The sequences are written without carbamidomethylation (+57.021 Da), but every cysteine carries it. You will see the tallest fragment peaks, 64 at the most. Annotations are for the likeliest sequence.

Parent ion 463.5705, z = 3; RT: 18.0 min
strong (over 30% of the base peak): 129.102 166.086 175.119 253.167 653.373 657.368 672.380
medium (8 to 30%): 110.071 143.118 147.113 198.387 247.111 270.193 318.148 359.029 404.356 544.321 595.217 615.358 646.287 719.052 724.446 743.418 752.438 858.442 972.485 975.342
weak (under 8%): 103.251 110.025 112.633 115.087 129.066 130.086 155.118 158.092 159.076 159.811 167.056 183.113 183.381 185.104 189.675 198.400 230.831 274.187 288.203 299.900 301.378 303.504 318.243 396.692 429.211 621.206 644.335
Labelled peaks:
147.113 y1
544.321 y5
615.358 y6
672.380 y7
743.418 y8
858.442 y9
972.485 y10
247.111 b2
318.148 b3
646.287 b6
129.102 y1-H2O
130.086 y1-NH3
183.113 b2-CH4SO
Ranked matches:
* VM[+15.9949]AVNDAGAGRPSK, probability 99%
Calculated monoisotopic mass: 1387.6878 Da; Precursor error: +1.3 ppm; Intensity explained: 36%; Cleavages seen: 9 of 13; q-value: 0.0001; Residues whose order the peaks leave open: V1-M2, G10-S13

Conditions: Source organism: Schistosoma mansoni. Conditions of this sample: material: esophageal fragment; time: adult, 45 days after mouse infection. The peptides come from proteins digested with trypsin.